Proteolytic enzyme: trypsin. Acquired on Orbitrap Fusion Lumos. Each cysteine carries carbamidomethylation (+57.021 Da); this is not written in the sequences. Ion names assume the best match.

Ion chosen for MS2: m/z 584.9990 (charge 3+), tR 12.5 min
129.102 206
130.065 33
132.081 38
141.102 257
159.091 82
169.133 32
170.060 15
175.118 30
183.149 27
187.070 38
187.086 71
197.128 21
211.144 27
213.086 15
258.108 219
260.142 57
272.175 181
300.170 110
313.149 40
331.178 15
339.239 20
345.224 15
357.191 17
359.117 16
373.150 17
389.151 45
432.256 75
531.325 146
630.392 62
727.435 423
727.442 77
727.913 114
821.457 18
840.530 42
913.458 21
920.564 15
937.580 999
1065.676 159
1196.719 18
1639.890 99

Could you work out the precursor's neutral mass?
1751.975 Da, the result of (m/z minus 1.00728) times 3.

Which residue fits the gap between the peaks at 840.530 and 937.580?
The gap amounts to 97.050; the matching residue is proline (P) at residue mass 97.053.

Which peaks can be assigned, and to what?
imm W = 159.091 | int. PV-CO = 169.133 | y(1) = 175.118 | int. PL-CO = 183.149 | int. GE = 187.070 | int. PV = 197.128 | int. PL = 211.144 | int. GEA = 258.108 | int. MK = 260.142 | a(2) = 272.175 | b(2) = 300.170 | int. AMK = 331.178 | int. KPL = 339.239 | y(3) = 345.224 | b(3) = 357.191 | int. WGE = 373.150 | int. GEAM = 389.151 | y(4) = 432.256 | y(5) = 531.325 | y(6) = 630.392 | y(7) = 727.442 | y(8) = 840.530 | b(8) = 913.458 | y(9) = 937.580 | y(10) = 1065.676 | y(11) = 1196.719 | y(15) = 1639.890

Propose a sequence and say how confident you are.
1. LWGEAMKPLPVVSGLR, probability 0.99